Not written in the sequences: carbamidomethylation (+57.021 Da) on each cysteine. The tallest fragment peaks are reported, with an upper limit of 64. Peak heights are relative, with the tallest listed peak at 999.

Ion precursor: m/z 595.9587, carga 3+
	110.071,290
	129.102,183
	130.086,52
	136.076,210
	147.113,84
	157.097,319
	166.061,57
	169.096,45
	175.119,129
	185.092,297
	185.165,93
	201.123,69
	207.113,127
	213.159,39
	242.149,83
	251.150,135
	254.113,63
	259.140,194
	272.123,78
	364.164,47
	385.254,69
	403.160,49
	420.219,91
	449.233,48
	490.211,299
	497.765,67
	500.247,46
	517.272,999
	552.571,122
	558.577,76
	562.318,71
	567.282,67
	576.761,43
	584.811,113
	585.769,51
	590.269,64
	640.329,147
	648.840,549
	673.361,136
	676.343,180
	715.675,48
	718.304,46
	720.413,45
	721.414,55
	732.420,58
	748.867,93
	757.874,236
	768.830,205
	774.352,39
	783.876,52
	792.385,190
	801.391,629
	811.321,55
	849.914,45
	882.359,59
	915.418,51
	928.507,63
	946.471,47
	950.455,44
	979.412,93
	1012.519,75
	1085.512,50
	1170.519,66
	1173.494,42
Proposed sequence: SPSW[Dioxidation]QRPNQGVPSTGR [0.90]
Modifications: dioxidation on W4
Formula: C74H116N26O26
Calculated monoisotopic mass: 1784.8554 Da
Intensity explained: 58%
Backbone bonds with an ion: 11 of 15
Precursor neutral mass: 1784.854 Da
Stretches of unproven order: P7-Q9, S13-G15
Interpreted peaks:
175.119 y1
420.219 y4
517.272 y5
259.140 y5²⁺
673.361 y7
1012.519 y10
584.811 y11²⁺
648.840 y12²⁺
757.874 y13²⁺
801.391 y14²⁺
849.914 y15²⁺
185.092 b2
272.123 b3
774.352 b6
1170.519 b10
585.769 b10²⁺
500.247 y5-NH3
449.233 y9-H2O²⁺
640.329 y12-NH3²⁺
748.867 y13-H2O²⁺
792.385 y14-H2O²⁺
254.113 b3-H2O
576.761 b10-H2O²⁺
157.097 a2
403.160 internal-PSW[Dioxidation]
590.269 internal-SW[Dioxidation]QR

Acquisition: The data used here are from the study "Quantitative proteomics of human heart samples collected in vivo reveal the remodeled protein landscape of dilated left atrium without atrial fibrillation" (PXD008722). Species sampled: Homo sapiens. Sample conditions: material: right atrium biopsy; clinical group: mitral valve regurgitation; fraction: 1. Peptides were produced with trypsin as the protease. Spectra from Q Exactive, fragmentation method HCD.